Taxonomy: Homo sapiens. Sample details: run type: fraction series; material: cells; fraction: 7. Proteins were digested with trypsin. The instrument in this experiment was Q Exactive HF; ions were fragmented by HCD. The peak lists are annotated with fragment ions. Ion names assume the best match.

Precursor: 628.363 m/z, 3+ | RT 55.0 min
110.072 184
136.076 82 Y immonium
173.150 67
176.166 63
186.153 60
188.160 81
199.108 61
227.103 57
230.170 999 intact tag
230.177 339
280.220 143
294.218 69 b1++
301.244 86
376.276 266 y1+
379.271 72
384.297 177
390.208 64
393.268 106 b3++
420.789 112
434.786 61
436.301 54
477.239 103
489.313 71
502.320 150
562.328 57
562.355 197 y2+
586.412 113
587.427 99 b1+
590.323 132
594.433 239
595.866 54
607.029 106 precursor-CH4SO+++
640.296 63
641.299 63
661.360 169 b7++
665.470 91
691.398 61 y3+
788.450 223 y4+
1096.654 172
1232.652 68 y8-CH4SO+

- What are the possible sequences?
  [TMT6plex]-K[TMT6plex]PTM[Oxidation]YPEWK[TMT6plex]
Probability: 99%

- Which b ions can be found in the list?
  b1, b3 and b7.

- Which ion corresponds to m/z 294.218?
  The m/z 294.218 peak is b1++, meaning the first residue (K), charge 2+.